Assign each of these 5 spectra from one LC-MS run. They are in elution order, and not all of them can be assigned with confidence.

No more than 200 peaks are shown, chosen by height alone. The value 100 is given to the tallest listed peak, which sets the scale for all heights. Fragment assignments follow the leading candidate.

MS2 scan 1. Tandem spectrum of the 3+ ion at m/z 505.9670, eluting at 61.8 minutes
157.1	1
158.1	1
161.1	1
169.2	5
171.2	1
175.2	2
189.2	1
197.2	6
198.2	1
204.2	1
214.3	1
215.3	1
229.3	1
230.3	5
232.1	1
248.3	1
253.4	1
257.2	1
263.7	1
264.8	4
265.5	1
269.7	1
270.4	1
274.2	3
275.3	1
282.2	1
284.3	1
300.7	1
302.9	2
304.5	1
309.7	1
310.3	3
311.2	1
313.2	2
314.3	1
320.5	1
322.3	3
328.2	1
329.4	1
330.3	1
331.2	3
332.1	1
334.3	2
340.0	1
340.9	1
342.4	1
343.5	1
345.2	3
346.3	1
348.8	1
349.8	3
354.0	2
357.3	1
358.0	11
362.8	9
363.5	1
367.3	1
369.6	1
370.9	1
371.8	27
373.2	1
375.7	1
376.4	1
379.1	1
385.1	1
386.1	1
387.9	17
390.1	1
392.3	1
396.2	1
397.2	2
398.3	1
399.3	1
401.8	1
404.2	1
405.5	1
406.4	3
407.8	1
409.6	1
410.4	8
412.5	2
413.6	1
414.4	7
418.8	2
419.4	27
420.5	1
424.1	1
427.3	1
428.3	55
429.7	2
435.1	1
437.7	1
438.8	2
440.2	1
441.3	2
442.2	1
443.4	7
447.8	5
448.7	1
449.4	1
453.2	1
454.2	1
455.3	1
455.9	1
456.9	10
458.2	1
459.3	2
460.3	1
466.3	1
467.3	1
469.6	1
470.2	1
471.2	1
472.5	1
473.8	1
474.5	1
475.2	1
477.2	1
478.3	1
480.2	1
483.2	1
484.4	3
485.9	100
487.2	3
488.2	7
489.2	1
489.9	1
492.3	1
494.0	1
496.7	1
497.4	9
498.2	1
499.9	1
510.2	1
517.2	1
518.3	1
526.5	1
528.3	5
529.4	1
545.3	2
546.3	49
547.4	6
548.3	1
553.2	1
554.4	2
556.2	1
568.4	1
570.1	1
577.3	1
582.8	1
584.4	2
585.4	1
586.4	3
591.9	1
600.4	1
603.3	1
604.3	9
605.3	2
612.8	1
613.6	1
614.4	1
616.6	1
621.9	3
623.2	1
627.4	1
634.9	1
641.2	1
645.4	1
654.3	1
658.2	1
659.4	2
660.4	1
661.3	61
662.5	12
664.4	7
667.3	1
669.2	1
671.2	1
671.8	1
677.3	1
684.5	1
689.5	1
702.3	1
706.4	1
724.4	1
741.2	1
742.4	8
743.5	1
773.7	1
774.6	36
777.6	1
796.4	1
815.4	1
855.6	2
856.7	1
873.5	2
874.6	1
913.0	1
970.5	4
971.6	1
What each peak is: {"175.2": "y1", "274.2": "y2", "331.2": "y6++", "345.2": "y3", "362.8": "b5-H2O++", "371.8": "b5++", "387.9": "y7++", "419.4": "b6-H2O++", "428.3": "b6++", "456.9": "b7++", "485.9": "y9++", "487.2": "y4-H2O", "488.2": "y4-NH3", "489.2": "y4-NH3 iso1", "497.4": "b8-H2O++", "528.3": "b3-H2O", "529.4": "b3-H2O iso1", "546.3": "b3", "547.4": "b3 iso1", "604.3": "y5", "605.3": "y5 iso1", "621.9": "b10++", "661.3": "y6", "662.5": "y6 iso1", "664.4": "y10++", "742.4": "b5", "743.5": "b5 iso1", "774.6": "y7", "855.6": "b6", "856.7": "b6 iso1", "873.5": "y8", "874.6": "y8 iso1", "970.5": "y9", "971.6": "y9 iso1"}
Proposed peptide: STK(+229.16)PVIGVC(+57.02)AVR - 99%
Mods: a TMT 6/10/11-plex tag on K3 and carbamidomethylation on C9 | Elemental formula: C63[13C]4H119N18[15N]O18S | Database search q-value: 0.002 | Order not fixed by the main ion series: S1-T2, V8-C9

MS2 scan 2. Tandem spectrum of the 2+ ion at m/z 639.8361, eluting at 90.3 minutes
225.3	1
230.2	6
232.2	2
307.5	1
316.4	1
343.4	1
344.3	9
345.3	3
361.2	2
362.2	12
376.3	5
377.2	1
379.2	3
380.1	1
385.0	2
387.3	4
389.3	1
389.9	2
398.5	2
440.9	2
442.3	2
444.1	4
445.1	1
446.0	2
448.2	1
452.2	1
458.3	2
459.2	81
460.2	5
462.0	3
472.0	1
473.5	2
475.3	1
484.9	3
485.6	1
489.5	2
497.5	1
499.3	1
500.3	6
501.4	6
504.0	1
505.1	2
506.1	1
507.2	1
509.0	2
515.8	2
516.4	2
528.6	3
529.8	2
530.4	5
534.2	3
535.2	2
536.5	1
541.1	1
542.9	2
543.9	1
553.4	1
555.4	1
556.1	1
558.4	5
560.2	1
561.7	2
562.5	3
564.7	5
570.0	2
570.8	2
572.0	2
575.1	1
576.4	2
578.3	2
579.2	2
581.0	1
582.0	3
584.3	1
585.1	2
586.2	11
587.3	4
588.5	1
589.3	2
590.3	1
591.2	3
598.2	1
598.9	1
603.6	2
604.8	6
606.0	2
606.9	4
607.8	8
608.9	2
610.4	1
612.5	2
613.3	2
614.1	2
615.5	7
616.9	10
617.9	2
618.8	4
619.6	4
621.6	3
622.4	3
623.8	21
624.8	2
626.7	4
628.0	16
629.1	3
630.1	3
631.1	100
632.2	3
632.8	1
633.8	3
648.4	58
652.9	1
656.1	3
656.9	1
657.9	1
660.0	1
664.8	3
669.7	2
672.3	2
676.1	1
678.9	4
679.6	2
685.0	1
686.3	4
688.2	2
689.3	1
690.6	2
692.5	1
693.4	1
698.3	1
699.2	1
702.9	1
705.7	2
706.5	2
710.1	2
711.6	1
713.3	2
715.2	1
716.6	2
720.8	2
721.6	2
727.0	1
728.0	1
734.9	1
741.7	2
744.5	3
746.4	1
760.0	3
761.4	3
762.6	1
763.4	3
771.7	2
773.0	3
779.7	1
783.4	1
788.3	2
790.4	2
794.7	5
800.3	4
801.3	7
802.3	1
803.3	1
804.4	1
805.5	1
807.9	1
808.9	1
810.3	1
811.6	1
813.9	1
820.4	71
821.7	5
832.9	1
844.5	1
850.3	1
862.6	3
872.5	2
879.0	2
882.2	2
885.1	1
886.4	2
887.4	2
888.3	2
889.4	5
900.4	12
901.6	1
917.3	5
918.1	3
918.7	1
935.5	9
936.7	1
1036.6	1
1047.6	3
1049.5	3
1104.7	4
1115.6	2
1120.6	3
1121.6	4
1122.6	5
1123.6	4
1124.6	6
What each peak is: {"232.2": "y2", "344.3": "b1", "362.2": "y3-NH3", "379.2": "y3", "380.1": "y3 iso1", "459.2": "b2", "648.4": "y6", "763.4": "y7", "801.3": "b6", "802.3": "b6 iso1", "820.4": "y8", "900.4": "b7", "901.6": "b7 iso1", "935.5": "y9", "936.7": "y9 iso1", "1047.6": "b8"}
Proposed peptide: (+229.16)-NN(+0.98)GDLGVFGR - 99%
Mods: a TMT 6/10/11-plex tag on the N-terminus and deamidation on N2 | Elemental formula: C52[13C]4H88N15[15N]O18 | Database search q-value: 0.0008 | Order not fixed by the main ion series: L5-G6, G9-R10

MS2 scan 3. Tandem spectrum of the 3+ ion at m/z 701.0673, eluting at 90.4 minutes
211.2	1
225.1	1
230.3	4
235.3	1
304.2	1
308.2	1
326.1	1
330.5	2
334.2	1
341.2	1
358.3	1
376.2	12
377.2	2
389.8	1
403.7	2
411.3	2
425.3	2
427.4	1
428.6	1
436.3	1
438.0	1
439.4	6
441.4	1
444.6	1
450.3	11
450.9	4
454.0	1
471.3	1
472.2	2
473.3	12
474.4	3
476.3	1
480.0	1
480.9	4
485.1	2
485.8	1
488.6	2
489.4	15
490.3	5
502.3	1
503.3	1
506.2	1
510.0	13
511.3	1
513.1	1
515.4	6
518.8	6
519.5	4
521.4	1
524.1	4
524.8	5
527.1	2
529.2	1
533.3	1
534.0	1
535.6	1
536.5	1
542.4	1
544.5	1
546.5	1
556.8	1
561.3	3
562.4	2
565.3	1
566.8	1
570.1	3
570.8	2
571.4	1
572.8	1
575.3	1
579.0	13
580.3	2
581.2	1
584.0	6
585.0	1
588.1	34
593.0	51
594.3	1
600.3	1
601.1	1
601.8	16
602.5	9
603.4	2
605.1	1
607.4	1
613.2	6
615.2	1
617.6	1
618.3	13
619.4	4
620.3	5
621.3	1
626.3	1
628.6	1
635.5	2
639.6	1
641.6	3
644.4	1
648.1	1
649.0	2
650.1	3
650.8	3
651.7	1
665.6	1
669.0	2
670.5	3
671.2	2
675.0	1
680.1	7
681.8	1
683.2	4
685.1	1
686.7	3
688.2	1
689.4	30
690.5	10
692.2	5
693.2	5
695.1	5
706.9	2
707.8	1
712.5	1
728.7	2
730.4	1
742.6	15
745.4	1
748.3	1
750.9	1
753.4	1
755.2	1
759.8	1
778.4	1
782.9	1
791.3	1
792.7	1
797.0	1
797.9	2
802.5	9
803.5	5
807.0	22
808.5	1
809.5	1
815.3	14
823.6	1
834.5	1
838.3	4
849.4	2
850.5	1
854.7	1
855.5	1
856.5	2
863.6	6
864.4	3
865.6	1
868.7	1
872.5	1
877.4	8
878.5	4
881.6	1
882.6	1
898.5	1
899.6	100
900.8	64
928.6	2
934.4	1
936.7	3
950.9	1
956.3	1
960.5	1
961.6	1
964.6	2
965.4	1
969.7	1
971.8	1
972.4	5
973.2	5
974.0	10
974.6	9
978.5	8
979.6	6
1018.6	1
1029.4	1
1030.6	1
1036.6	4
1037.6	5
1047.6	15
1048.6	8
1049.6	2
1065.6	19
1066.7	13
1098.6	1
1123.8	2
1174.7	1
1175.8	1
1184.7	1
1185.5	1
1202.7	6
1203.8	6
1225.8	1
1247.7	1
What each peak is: {"376.2": "y1", "377.2": "y1 iso1", "450.3": "y6++", "473.3": "b2", "474.4": "b2 iso1", "489.4": "y2", "490.3": "y2 iso1", "510.0": "y7-H2O++", "518.8": "y7++", "593.0": "b8-H2O++", "601.8": "b8++", "618.3": "y3", "619.4": "y3 iso1", "620.3": "b3", "621.3": "b3 iso1", "689.4": "y4", "690.5": "y4 iso1", "706.9": "b10++", "742.6": "b11++", "802.5": "y5", "803.5": "y5 iso1", "807.0": "b12++", "815.3": "y12++", "877.4": "b5", "878.5": "b5 iso1", "899.6": "y6", "978.5": "b6", "1036.6": "y7", "1047.6": "b7-H2O", "1048.6": "b7-H2O iso1", "1065.6": "b7", "1066.7": "b7 iso1", "1202.7": "b8"}
Proposed peptide: (+229.16)-KDFWATSHPIAELK(+229.16) - 50%; K(+229.16)DFWATSHPIAELK(+229.16) - 50%
The peaks do not settle the modification site.

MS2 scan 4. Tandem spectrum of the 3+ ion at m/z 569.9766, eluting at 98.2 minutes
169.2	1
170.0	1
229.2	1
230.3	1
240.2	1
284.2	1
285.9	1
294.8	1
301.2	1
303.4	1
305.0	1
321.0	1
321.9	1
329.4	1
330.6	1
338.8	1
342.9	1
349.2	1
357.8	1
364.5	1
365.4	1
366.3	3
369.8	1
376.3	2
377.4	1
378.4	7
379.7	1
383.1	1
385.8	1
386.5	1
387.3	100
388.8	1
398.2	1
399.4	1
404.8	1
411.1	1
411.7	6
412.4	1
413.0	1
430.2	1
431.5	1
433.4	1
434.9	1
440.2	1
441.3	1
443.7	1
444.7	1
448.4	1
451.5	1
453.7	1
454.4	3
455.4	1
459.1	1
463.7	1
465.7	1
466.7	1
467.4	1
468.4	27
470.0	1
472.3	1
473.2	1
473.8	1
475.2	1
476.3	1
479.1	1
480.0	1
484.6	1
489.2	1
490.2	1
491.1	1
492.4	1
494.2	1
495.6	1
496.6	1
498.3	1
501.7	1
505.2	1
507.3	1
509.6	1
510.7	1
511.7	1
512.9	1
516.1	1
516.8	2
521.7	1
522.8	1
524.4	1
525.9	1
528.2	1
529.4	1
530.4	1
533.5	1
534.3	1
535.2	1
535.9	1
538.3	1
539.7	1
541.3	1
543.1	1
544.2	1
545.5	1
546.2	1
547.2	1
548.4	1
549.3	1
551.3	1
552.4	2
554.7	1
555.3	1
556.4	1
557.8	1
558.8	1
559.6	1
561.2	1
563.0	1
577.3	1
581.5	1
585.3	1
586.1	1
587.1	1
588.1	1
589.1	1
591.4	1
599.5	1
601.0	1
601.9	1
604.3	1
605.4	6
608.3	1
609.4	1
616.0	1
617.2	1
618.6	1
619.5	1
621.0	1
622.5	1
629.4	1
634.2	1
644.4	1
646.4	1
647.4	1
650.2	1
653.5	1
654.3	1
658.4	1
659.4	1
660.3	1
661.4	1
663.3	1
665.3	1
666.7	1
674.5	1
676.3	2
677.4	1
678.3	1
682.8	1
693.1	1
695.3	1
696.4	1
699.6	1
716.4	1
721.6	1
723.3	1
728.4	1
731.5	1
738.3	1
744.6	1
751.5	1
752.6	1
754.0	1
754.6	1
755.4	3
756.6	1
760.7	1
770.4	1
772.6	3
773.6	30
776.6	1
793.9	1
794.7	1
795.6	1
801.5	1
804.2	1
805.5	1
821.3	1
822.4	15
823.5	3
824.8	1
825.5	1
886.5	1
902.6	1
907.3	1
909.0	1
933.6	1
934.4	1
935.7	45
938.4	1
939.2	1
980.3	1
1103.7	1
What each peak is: {"376.3": "y1", "377.4": "y1 iso1", "378.4": "y5-H2O++", "387.3": "y5++", "411.7": "b5++", "468.4": "b6++", "552.4": "b8++", "605.4": "y3", "676.3": "y4", "677.4": "y4 iso1", "773.6": "y5", "822.4": "b5", "823.5": "b5 iso1", "935.7": "b6"}
Proposed peptide: (+229.16)-FVDC(+57.02)AIPAN(+0.98)NK(+229.16) - 85%; (+229.16)-FVDC(+57.02)AIPANN(+0.98)K(+229.16) - 15%
The peaks do not settle the modification site.
Mods: a TMT 6/10/11-plex tag on the N-terminus, carbamidomethylation on C4, deamidation on N9 and a TMT 6/10/11-plex tag on K11 | Elemental formula: C70[13C]8H124N16[15N]2O22S | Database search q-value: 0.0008 | Order not fixed by the main ion series: F1-A5, N9-N10

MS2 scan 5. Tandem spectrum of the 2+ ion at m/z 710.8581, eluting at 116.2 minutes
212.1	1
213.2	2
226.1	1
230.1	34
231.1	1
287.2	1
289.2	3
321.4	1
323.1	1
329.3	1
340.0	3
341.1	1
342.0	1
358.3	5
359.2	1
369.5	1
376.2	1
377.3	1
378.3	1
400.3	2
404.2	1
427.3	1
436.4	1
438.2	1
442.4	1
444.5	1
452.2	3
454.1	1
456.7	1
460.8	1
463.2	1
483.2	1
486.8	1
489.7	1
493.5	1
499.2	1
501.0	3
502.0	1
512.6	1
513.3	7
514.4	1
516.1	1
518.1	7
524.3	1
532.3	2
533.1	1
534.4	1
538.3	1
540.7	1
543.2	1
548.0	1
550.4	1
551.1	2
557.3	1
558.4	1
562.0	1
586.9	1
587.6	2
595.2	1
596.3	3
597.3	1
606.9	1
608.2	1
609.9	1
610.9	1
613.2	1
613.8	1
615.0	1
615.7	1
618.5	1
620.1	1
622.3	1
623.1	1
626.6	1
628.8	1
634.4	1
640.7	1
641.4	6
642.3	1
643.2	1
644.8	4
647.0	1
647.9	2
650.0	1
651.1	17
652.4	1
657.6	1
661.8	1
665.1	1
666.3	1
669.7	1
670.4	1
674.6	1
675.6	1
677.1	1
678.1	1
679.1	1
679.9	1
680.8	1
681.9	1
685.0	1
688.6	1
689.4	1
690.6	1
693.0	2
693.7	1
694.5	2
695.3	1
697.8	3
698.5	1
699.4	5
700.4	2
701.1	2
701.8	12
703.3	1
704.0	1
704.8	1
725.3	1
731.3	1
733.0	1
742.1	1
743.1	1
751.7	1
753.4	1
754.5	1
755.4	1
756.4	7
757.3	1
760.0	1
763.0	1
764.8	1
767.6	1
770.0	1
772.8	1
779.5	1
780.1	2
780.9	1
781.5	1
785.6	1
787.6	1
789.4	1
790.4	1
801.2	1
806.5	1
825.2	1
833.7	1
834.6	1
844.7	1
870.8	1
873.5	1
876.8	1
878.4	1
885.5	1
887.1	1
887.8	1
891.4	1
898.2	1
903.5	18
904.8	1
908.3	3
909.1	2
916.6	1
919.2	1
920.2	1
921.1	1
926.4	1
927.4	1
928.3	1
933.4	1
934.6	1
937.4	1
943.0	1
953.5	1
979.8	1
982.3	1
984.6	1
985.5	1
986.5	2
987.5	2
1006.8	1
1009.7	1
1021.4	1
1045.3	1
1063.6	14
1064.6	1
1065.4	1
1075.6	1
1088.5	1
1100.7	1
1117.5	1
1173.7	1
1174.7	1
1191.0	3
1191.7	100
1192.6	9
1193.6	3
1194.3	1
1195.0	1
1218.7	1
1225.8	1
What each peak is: {"230.1": "y2", "358.3": "y3", "359.2": "y3 iso1", "513.3": "b3", "514.4": "b3 iso1", "518.1": "y4", "641.4": "b4", "642.3": "b4 iso1", "701.8": "p-H2O++", "756.4": "b5", "757.3": "b5 iso1", "903.5": "b6", "908.3": "y7", "909.1": "y7 iso1", "1063.6": "b7", "1064.6": "b7 iso1", "1191.7": "b8", "1192.6": "b8 iso1"}
Proposed peptide: (+229.16)-GLIQDFC(+57.02)QPN - 99%
Mods: a TMT 6/10/11-plex tag on the N-terminus and carbamidomethylation on C7 | Elemental formula: C59[13C]4H98N15[15N]O19S | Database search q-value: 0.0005 | Order not fixed by the main ion series: G1-I3, P9-N10

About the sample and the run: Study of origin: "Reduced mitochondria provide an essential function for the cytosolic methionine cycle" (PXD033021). Organism of origin: Paratrimastix pyriformis. Recorded for this sample: material: cells; tmt channels: differential centrifugation subcellular fractions (LOPIT). Proteins were subjected to digestion with trypsin. Spectra were acquired by CID fragmentation; the instrument was Orbitrap Fusion. Fragments were measured at unit resolution, so match them within 0.5 m/z.